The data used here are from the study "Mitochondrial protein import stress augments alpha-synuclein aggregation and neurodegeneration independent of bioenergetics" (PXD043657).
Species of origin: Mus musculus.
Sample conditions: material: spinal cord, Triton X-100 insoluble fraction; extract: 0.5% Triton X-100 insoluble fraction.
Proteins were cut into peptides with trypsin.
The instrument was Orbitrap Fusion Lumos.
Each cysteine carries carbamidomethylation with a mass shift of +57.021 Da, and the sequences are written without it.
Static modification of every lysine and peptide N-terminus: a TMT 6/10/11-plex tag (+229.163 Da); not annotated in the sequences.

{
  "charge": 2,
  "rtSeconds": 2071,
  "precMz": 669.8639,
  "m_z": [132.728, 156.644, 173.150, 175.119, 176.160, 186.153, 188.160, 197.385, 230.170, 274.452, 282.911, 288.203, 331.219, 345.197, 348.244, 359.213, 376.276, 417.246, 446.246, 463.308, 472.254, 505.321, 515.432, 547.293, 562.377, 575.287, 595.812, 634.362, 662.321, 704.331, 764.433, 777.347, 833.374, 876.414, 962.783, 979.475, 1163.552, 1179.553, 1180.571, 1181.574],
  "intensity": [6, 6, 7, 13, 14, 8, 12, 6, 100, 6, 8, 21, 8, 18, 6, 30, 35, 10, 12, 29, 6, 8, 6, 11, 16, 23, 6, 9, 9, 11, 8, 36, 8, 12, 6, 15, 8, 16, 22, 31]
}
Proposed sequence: DTESDVSK (prob. 0.99)
PTMs: only the fixed ones
Formula: C50[13C]8H97N11[15N]2O22
Theoretical neutral mass: 1337.7080 Da
Error: +3.9 ppm
Share of listed intensity explained: 50%
Bonds covered: 7 of 7
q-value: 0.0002
Observed mass: 1337.713 Da
Fragment assignments: 230.17 -> whole tag; 345.20 -> b(1); 376.28 -> y(1); 446.25 -> b(2); 463.31 -> y(2); 547.29 -> a(3); 562.38 -> y(3); 575.29 -> b(3); 662.32 -> b(4); 764.43 -> y(5); 777.35 -> b(5); 876.41 -> b(6)